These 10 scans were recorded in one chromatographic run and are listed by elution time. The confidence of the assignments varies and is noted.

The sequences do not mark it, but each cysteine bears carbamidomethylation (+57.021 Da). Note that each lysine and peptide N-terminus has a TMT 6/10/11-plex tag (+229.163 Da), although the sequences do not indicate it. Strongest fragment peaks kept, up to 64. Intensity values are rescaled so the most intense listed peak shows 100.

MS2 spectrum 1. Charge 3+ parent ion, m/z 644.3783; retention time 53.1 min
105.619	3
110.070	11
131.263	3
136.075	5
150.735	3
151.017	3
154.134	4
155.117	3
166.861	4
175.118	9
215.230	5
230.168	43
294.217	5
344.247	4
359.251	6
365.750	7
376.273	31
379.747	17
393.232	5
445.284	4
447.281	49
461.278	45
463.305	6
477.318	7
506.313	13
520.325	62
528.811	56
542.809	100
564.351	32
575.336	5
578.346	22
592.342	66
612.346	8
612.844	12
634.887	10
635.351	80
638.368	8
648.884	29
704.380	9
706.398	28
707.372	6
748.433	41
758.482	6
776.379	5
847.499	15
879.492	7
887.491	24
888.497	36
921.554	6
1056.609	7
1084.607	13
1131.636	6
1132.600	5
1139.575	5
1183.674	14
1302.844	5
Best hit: KGNYYVIN[+0.9840]GSK
Probability: 90%
Observed mass: 1930.113 Da; Order taken from the database: G2-N3
Fragment matches: 542.809 = b5(2+); 635.351 = y4; 592.342 = b6(2+); 520.325 = y3; 461.278 = b4(2+); 230.168 = intact tag; 748.433 = y5; 376.273 = y1; 648.884 = b7(2+); 706.398 = b8(2+); 379.747 = b3(2+); 847.499 = y6; 1183.674 = b6; 1084.607 = b5; 638.368 = precursor-H2O(3+); 1056.609 = a5; 758.482 = b3; 463.305 = y2; 359.251 = y1-NH3; 921.554 = b4; 294.217 = b1(2+); 136.075 = immonium Y

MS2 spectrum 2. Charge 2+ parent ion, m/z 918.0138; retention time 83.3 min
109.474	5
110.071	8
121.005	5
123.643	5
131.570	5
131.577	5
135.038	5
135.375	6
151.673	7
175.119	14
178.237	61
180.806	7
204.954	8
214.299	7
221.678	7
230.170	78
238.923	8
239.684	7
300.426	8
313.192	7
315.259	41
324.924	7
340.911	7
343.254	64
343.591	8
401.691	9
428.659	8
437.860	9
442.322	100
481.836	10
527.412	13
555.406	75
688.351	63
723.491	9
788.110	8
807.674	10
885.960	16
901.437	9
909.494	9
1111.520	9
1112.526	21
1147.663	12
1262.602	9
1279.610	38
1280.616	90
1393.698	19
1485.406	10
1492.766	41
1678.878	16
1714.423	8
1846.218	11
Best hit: IVLPAPNPDHVGGYR selected as M+1
Probability: 90%
Observed mass: 1834.013 Da (M+1 peak); Order taken from the database: P4-A5, P6-D9, H10-Y14
Fragment matches: 442.322 = b2; 1280.616 = y12 M+1; 230.170 = intact tag; 555.406 = b3; 343.254 = b1; 688.351 = y6; 315.259 = a1; 1279.610 = y12; 1112.526 = y10 M+1; 175.119 = y1; 527.412 = a3; 1111.520 = y10; 723.491 = b5; 110.071 = immonium H

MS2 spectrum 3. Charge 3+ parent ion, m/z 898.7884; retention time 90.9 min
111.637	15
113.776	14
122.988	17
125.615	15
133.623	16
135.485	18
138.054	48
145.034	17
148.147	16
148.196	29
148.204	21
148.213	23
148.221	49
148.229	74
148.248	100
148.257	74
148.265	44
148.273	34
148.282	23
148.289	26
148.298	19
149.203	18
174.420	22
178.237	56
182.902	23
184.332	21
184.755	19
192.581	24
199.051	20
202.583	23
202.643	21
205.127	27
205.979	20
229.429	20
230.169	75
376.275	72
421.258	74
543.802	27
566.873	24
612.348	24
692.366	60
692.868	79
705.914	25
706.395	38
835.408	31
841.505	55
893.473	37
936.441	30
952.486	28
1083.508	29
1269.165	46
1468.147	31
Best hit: RIINN[+0.9840]GHSFNVEFDDSQDK
Probability: 80%
Observed mass: 2693.343 Da
Fragment matches: 692.868 = b10(2+) M+1; 230.169 = intact tag; 421.258 = b5(2+); 376.275 = y1; 692.366 = b10(2+); 841.505 = b5; 706.395 = y4; 936.441 = y6; 1083.508 = y7

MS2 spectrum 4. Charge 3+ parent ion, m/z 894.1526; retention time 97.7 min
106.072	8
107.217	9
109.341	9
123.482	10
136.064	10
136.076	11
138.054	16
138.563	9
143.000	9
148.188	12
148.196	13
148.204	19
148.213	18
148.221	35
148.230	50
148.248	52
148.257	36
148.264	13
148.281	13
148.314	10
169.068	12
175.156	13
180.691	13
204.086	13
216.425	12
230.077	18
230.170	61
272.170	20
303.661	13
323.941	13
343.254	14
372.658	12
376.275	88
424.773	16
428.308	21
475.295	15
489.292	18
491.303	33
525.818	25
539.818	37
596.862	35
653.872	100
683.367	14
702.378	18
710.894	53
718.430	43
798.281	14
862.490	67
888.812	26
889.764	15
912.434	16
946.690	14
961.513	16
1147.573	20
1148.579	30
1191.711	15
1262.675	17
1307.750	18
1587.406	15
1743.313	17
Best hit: KFNETLN[+0.9840]NIGENEGGIDK
Probability: 85%
Other possibilities: KFNETLNN[+0.9840]IGENEGGIDK - 5%
The fragments leave the site open.
Observed mass: 2679.436 Da; Order taken from the database: K1-N3, G10-E11, N12-E13, G14-I16
Fragment matches, taking the likeliest candidate: 653.872 = b7(2+); 376.275 = y1; 230.170 = intact tag; 710.894 = b8(2+); 718.430 = y5; 539.818 = b5(2+); 491.303 = y2; 1147.573 = y9; 489.292 = b4(2+); 702.378 = b8-NH3(2+); 424.773 = b3(2+); 961.513 = y7; 1191.711 = b6

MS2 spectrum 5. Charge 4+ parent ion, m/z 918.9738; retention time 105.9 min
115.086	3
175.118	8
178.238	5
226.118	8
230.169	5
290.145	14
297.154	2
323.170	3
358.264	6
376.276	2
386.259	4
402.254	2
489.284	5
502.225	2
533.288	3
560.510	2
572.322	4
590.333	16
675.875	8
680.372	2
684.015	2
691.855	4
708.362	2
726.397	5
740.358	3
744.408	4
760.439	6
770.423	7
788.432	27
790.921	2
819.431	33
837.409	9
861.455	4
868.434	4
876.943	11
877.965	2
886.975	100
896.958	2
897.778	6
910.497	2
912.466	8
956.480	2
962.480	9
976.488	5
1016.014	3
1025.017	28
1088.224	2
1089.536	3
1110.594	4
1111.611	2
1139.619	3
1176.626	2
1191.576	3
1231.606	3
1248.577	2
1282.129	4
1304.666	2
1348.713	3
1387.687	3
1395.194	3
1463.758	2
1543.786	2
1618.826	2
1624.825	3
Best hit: TASTPTPPQTGGGLEPQAN[+0.9840]GETPQVAVVVRPDDR
Probability: 40%
Observed mass: 3671.866 Da
Fragment matches: 819.431 = y15(2+); 1025.017 = y19(2+); 788.432 = b6; 590.333 = b4; 290.145 = y2; 876.943 = y16(2+); 962.480 = y28(3+); 912.466 = y17(2+); 175.118 = y1; 675.875 = y12(2+); 226.118 = int(PQ); 770.423 = b6-H2O; 760.439 = a6; 897.778 = y26(3+); 489.284 = b3; 726.397 = y13(2+); 976.488 = y18(2+); 230.169 = intact tag; 572.322 = b4-H2O; 1110.594 = b9; 1282.129 = y25(2+); 868.434 = y16-NH3(2+); 323.170 = int(PPQ); 1624.825 = b15; 1016.014 = y19-H2O(2+); 740.358 = y6-NH3; 1089.536 = y20(2+); 1231.606 = y24(2+); 402.254 = b2; 502.225 = y4; 1111.611 = b9 M+1; 297.154 = int(PQA); 790.921 = y14(2+)

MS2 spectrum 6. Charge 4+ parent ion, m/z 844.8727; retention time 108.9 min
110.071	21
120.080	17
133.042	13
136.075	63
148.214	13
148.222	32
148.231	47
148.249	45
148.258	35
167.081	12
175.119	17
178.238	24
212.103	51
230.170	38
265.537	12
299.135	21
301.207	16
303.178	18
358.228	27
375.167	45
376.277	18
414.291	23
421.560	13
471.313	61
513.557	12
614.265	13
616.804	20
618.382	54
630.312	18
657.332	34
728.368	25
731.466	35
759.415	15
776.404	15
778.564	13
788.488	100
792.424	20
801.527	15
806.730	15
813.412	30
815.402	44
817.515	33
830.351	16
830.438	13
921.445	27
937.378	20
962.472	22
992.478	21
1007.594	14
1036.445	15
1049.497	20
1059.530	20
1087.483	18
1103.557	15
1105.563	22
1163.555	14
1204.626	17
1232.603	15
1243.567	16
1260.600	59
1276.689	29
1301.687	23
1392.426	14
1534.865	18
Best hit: DGPMCM[+15.9949]VDNQGGAPNYYPNSFSAPQEQR selected as M+1
Probability: 70%
Other possibilities: DGPM[+15.9949]CMVDNQGGAPNYYPNSFSAPQEQR selected as M+1 - 15%
The fragments leave the site open.
Observed mass: 3375.462 Da (M+1 peak)
Fragment matches, taking the likeliest candidate: 136.075 = immonium Y; 1260.600 = y11; 375.167 = int(PNY); 815.402 = y7; 230.170 = intact tag; 657.332 = y5; 728.368 = y6; 962.472 = y8; 299.135 = int(PNS); 937.378 = b6; 1049.497 = y9; 303.178 = y2; 1087.483 = b8-CH4SO; 630.312 = b4; 120.080 = immonium F; 175.119 = y1; 1243.567 = y11-NH3; 1036.445 = b7; 1163.555 = y10; 133.042 = immonium C(cam)

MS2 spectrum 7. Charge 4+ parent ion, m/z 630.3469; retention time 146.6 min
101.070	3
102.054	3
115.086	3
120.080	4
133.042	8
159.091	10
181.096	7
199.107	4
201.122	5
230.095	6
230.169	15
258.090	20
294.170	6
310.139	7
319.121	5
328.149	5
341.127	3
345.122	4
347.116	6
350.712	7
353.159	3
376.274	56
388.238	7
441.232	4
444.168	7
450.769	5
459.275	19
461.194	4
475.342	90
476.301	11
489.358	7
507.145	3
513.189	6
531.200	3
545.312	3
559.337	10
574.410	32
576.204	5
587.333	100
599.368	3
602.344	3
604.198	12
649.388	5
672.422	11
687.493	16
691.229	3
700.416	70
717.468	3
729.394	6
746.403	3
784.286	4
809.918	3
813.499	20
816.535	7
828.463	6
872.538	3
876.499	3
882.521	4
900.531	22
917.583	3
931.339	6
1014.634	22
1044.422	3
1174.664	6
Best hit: GTAQILSPCWCPTELVVK selected as M+1
Probability: 99%
Observed mass: 2517.358 Da (M+1 peak); Order taken from the database: G1-T2, P8-W10
Fragment matches: 587.333 = b4; 475.342 = y2; 700.416 = b5; 376.274 = y1; 574.410 = y3; 900.531 = b7; 1014.634 = y7; 813.499 = b6; 258.090 = int(PC); 459.275 = b3; 687.493 = y4; 230.169 = intact tag; 604.198 = int(PCWC); 672.422 = a5; 159.091 = immonium W; 559.337 = a4; 133.042 = immonium C(cam); 444.168 = int(PCW); 388.238 = b2; 816.535 = y5; 310.139 = int(PTE-H2O); 181.096 = int(PT-H2O); 347.116 = int(CW); 1174.664 = y8; 230.095 = int(PC-CO); 328.149 = int(PTE); 201.122 = int(LS); 319.121 = int(CW-CO); 882.521 = b7-H2O; 441.232 = int(PTEL); 199.107 = int(PT); 345.122 = int(SPC); 102.054 = immonium E; 917.583 = y6; 507.145 = int(CWC); 531.200 = int(SPCW); 872.538 = a7; 101.070 = immonium Q

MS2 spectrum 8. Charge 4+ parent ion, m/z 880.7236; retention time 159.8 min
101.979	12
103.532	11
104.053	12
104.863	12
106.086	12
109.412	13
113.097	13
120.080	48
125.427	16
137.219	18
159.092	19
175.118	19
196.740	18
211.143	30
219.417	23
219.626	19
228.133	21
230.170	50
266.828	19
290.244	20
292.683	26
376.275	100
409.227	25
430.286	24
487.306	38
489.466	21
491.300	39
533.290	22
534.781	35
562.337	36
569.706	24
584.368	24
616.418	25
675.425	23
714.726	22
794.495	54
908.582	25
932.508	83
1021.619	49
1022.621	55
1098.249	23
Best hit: VTGPPILNPIANEVYLNFESSTPCLADK selected as M+2
Probability: 90%
Observed mass: 3518.865 Da (M+2 peak); Order taken from the database: V1-T2, P5-I6, L7-N8, P9-T22, P23-C24
Fragment matches: 376.275 = y1; 932.508 = y6; 1022.621 = b8 M+1; 794.495 = b6; 230.170 = intact tag; 1021.619 = b8; 120.080 = immonium F; 491.300 = y2; 487.306 = b3; 562.337 = y3; 211.143 = int(PI); 409.227 = y5-H2O(2+); 430.286 = b2; 584.368 = b4; 675.425 = y4; 228.133 = int(LN)

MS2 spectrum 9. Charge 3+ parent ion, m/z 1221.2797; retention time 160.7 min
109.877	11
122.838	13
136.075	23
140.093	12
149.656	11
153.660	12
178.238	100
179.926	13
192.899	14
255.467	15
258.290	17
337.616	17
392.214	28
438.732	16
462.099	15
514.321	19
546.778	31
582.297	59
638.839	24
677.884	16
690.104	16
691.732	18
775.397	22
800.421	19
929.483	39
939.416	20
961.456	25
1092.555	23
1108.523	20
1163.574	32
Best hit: GLNEGTQYALSVTALYASGAGDALFGEGATLEER selected as M+1
Probability: 60%
Observed mass: 3660.817 Da (M+1 peak)
Fragment matches: 929.483 = b7; 1163.574 = b9; 961.456 = y9; 136.075 = immonium Y; 1092.555 = b8; 775.397 = y7; 1108.523 = y10; 514.321 = b3

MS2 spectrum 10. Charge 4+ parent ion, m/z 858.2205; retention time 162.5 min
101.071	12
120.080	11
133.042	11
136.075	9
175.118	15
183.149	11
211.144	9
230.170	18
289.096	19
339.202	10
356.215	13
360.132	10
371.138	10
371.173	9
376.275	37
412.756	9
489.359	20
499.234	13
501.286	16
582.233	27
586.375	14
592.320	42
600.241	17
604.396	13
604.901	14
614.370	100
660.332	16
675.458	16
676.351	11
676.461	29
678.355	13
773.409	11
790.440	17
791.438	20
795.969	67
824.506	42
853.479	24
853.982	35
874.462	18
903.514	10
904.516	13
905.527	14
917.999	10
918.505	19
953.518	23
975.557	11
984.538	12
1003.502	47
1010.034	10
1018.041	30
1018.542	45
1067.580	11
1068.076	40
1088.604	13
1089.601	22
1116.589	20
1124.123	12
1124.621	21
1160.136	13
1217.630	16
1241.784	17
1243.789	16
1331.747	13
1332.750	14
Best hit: DVGLPLCQALVEAEN[+0.9840]GNPDRVVELLLPIR
Probability: 40%
Observed mass: 3428.853 Da
Fragment matches: 614.370 = b4; 795.969 = y14(2+); 1018.542 = y18(2+) M+1; 824.506 = b6; 853.982 = y15(2+) M+1; 1018.041 = y18(2+); 853.479 = y15(2+); 953.518 = y17(2+); 1124.621 = y20(2+) M+1; 918.505 = y16(2+) M+1; 230.170 = intact tag; 501.286 = b3; 175.118 = y1; 604.901 = y10(2+) M+1; 586.375 = a4; 356.215 = int(ELL); 499.234 = int(PLCQ); 604.396 = y10(2+); 1124.123 = y20(2+); 984.538 = b7; 101.071 = immonium Q; 1067.580 = y19(2+); 133.042 = immonium C(cam); 360.132 = int(CQA); 917.999 = y16(2+); 371.173 = int(PLC)

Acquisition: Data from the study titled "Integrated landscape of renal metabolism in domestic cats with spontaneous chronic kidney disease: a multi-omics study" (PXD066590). Sample: Felis catus. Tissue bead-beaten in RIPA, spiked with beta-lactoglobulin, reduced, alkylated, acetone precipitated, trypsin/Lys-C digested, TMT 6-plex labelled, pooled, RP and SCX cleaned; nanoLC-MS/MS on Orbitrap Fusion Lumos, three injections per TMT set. Sample conditions: material: kidney cortex. The protein sample was treated with trypsin for digestion. Mass spectrometer used: Orbitrap Fusion Lumos.